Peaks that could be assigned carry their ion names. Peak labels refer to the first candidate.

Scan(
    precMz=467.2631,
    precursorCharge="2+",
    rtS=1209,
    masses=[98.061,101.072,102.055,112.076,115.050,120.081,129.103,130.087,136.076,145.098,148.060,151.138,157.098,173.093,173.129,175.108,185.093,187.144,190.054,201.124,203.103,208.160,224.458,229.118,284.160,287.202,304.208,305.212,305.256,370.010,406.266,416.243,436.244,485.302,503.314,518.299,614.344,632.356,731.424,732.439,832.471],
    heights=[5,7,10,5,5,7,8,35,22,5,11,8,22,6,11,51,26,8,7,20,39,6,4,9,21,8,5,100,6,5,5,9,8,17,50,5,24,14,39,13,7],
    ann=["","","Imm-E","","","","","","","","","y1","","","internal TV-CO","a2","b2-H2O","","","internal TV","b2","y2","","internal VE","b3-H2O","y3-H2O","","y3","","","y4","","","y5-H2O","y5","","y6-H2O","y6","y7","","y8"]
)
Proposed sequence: TTVEPTPGK(+4.03) (confidence 0.99)
Modified residues: a SILAC label on K9 | Formula: C40H64[2H]4N10O15 | Monoisotopic mass: 932.5117 Da | Matched intensity: 69% | Bonds covered: 8 of 8 | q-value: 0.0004 | Source protein: Echinoderm microtubule-associated protein-like 4 (EML4, Q9HC35) | Taxon: Homo sapiens | Residues whose order the peaks leave open: none

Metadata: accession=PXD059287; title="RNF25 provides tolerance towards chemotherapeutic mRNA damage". Sample organism: Homo sapiens. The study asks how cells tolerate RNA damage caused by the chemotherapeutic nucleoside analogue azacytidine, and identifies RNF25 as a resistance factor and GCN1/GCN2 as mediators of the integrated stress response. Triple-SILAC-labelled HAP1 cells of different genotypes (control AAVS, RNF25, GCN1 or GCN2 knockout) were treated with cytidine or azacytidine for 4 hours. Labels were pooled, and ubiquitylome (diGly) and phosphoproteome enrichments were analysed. The digesting enzyme was trypsin. Mass spectrometer Q Exactive Plus, fragmentation HCD.